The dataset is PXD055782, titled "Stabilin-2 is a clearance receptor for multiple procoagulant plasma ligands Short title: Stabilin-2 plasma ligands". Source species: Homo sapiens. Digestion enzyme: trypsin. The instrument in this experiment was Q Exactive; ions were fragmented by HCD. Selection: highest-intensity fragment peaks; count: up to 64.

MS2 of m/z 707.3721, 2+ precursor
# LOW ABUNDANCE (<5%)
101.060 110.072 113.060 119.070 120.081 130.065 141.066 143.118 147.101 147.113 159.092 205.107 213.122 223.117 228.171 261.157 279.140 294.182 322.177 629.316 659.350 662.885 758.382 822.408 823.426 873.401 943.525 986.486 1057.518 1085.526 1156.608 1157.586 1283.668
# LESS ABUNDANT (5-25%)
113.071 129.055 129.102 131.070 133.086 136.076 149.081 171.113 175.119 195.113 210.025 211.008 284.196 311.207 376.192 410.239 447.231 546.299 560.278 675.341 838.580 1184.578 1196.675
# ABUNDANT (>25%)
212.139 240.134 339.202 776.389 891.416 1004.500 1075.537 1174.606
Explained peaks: 113.071 [a1]; 141.066 [b1]; 143.118 [internal VA-CO]; 171.113 [internal VA]; 175.119 [y1]; 212.139 [a2]; 240.134 [b2]; 284.196 [internal VAL]; 311.207 [a3]; 322.177 [b3-NH3]; 339.202 [b3]; 376.192 [y3]; 410.239 [b4]; 447.231 [y4]; 546.299 [y5]; 675.341 [y6]; 758.382 [y7-H2O]; 776.389 [y7]; 873.401 [y8-H2O]; 891.416 [y8]; 986.486 [y9-H2O]; 1004.500 [y9]; 1057.518 [y10-H2O]; 1075.537 [y10]; 1157.586 [y11-NH3]; 1174.606 [y11]
Top hit: [+26.0157]-NVVALDTEVASNR
Est. probability: 0.85
Other contenders: something unlisted (confidence 0.15)
Modifications: an acetaldehyde adduct on the N-terminus
Calculated monoisotopic mass: 1412.7260 Da
Share of listed intensity explained: 77%
Bonds covered: 11 of 12
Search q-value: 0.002
Protein: Low-density lipoprotein receptor (LDLR, P01130)
Protein positions: 428-440
Organism: Homo sapiens
Residues the ladder does not order: S11-N12